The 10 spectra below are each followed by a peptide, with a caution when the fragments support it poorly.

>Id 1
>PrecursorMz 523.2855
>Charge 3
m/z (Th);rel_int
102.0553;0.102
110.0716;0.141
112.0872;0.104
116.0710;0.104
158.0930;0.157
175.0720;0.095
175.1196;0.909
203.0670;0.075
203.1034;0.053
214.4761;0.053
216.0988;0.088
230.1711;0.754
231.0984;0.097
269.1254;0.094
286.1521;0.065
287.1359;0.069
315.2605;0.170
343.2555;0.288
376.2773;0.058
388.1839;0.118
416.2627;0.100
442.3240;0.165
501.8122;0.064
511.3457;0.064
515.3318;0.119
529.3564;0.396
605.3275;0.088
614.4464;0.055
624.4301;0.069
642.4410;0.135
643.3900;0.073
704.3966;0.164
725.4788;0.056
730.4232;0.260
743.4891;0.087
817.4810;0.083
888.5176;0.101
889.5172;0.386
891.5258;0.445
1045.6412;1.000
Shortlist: not identified

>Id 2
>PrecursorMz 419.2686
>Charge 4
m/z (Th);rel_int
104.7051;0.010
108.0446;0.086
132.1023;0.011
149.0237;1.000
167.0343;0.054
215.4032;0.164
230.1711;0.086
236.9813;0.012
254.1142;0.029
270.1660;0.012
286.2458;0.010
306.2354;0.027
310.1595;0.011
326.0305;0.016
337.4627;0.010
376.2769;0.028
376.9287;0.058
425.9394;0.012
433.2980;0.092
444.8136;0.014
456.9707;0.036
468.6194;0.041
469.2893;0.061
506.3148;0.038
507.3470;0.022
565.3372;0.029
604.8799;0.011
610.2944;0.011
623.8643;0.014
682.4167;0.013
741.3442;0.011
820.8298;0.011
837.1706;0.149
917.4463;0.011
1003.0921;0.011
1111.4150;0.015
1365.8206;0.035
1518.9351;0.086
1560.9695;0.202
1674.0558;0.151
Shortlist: unknown

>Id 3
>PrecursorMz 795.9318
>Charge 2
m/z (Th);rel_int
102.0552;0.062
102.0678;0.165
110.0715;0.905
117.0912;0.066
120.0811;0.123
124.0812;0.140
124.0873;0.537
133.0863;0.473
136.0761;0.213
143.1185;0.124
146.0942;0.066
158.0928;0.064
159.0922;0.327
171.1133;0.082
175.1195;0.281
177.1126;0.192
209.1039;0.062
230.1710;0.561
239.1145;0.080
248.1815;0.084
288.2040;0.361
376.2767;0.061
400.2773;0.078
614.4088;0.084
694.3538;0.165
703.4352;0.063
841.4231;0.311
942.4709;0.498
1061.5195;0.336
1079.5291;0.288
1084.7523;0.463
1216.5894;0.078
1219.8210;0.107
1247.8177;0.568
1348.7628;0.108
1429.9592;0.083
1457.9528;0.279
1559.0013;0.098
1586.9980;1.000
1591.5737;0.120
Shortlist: not identified

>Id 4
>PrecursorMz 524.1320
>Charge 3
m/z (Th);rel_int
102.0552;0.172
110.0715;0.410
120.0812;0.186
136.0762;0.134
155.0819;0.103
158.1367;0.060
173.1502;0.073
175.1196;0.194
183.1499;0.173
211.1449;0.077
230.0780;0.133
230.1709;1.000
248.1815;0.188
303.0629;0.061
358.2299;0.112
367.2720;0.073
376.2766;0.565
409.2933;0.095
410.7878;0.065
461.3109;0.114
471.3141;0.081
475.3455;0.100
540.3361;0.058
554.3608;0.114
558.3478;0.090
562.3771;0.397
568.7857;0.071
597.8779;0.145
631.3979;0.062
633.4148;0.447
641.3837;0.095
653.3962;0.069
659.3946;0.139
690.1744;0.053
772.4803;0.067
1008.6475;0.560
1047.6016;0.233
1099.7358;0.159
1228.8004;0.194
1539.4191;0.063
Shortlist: unknown

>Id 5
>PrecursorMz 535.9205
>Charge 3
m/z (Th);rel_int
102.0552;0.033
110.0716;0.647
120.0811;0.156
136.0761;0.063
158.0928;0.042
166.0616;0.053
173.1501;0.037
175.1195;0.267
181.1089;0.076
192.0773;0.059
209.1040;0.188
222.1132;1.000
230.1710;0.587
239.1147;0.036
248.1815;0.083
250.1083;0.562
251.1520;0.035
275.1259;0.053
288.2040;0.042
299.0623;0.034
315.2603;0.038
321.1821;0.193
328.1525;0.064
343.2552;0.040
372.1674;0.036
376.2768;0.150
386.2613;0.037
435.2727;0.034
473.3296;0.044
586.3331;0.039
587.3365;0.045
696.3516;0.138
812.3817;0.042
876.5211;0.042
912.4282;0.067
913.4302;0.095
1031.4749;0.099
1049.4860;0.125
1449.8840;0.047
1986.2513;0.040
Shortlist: unknown

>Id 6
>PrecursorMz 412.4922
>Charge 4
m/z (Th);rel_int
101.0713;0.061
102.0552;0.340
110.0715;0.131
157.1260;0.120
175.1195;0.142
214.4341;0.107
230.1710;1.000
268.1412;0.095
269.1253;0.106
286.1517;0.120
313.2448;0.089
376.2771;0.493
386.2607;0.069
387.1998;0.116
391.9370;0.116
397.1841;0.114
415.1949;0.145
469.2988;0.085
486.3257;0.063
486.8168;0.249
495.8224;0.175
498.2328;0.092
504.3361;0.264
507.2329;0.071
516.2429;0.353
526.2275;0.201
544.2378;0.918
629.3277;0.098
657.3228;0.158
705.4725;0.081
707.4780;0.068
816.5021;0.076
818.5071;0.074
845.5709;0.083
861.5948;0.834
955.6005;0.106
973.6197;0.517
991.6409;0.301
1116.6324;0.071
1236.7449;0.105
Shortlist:
* (+42.01)-M(+15.99)AAAIASSLIRQK(+229.16), very low, 30%
Peak labels:
cleaved tag	230.1710
y6	973.6197
y1	376.2771
b5	516.2429
y2	504.3361
b5-H2O	498.2328
y2-H2O	486.3257
imm. Q	101.0713

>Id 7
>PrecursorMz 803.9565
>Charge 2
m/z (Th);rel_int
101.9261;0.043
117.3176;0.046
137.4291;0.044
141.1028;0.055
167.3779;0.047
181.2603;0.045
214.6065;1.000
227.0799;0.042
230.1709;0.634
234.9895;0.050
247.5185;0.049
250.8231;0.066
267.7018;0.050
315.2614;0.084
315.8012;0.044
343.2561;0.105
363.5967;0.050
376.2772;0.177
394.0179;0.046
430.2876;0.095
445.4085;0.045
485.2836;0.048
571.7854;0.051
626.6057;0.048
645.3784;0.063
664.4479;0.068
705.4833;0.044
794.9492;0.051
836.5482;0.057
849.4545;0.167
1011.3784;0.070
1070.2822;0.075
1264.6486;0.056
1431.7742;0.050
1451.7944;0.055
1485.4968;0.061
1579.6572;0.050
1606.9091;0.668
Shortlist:
* (+229.16)-LSSQISAGEEK(+229.16), high, 85%
Molecular formula: C63[13C]8H121N15[15N]2O24 | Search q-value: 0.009 | Protein match: Protein LYRIC (MTDH, Q86UE4) | Order not shown by the fragments: S3-Q4, S6-E10
Peak labels:
parent	1606.9091
cleaved tag	230.1709
y1	376.2772
y6	849.4545
b1	343.2561
b2	430.2876
a1	315.2614
b4	645.3784
parent-H2O++	794.9492

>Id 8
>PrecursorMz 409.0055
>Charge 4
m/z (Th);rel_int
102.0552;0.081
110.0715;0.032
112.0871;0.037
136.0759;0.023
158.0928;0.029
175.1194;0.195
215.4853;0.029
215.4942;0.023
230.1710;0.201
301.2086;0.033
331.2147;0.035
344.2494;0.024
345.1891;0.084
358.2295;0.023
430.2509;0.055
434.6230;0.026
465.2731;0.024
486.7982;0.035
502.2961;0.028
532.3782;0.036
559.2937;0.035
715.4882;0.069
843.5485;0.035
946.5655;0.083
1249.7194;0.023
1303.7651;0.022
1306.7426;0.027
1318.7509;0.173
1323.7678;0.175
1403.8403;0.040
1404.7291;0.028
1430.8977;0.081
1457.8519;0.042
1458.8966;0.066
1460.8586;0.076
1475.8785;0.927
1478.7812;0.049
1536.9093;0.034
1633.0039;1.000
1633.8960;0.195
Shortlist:
* (+229.16)-QK(+229.16)QEK(+229.16)ER, high, 85%
Molecular formula: C62[13C]12H128N17[15N]3O20 | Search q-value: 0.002 | Protein match: TBC1 domain family member 10B (TBC1D10B, Q4KMP7) | Order not shown by the fragments: K5-E6
Peak labels:
parent	1633.0039
cleaved tag	230.1710
y1	175.1194
imm. E	102.0552
a6	1430.8977
b2	715.4882
b6	1458.8966
imm. R-NH3	112.0871
b3	843.5485
y3++	331.2147
b4++	486.7982
y1-NH3	158.0928
b1	358.2295

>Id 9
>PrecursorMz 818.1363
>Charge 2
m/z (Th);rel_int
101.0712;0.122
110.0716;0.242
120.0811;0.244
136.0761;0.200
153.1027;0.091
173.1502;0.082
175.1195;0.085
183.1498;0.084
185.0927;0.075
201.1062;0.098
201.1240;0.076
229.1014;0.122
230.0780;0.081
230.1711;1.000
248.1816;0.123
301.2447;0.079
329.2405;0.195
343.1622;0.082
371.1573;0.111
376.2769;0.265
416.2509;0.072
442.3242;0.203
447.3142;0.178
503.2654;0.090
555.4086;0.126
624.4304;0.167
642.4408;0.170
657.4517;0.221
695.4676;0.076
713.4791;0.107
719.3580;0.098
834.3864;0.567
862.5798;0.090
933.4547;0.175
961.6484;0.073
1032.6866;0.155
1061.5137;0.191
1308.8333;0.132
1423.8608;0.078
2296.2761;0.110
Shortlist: unassigned

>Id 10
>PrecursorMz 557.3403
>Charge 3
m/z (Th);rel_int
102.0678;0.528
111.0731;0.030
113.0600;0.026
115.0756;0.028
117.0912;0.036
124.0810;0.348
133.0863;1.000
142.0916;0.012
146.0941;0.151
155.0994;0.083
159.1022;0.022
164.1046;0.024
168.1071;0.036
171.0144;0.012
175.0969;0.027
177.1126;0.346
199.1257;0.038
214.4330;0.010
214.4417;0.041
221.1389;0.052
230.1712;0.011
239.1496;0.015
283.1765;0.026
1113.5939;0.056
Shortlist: none found

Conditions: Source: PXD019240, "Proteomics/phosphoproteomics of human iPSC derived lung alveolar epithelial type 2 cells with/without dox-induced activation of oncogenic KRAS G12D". Species: Homo sapiens. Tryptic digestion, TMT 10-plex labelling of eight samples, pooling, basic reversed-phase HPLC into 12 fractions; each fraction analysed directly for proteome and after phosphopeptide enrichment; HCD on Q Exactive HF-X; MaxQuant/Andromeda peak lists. Cleavage enzyme: trypsin. The mass spectrometer used for acquisition was Q Exactive HF-X. Fragment peaks have been charge-reduced to 1+ wherever their charge could be determined.